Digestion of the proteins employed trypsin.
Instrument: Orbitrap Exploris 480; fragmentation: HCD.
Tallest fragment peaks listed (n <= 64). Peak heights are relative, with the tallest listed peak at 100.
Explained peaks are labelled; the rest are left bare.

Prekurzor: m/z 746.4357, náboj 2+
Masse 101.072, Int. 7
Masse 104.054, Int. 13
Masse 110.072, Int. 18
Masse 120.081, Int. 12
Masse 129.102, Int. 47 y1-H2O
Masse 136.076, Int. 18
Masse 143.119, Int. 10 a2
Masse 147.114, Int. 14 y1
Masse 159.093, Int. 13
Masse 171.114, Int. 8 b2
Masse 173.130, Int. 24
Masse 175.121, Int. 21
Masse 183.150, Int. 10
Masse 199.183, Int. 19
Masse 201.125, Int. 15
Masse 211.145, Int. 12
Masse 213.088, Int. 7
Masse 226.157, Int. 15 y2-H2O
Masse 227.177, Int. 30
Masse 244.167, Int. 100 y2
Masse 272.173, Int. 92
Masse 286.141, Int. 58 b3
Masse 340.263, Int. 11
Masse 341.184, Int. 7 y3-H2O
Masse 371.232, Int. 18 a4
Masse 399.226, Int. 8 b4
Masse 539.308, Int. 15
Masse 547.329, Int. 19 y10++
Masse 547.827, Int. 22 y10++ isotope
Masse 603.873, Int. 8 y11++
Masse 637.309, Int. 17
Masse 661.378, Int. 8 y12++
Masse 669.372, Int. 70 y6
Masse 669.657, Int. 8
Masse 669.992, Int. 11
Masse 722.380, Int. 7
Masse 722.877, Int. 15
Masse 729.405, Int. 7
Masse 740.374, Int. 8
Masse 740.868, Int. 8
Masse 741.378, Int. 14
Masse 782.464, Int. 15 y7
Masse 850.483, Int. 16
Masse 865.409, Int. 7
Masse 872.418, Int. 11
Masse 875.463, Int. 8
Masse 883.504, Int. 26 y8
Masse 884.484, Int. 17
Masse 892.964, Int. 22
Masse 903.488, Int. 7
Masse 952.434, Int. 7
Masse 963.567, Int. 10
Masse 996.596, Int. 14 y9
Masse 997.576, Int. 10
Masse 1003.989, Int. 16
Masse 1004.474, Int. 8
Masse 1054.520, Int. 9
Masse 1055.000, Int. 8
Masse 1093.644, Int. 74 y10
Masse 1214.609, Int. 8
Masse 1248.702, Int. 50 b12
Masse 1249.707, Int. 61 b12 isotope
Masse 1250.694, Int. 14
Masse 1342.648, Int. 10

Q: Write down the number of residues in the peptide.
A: 14 residues.

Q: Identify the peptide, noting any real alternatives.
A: {"LGDLPLTLPGRDPK": "very strong"}

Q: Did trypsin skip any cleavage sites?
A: Yes, 1: after R11.

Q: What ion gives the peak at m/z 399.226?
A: Ion b4 is the peak at m/z 399.226: the first 4 residues (LGDL), charge 1+.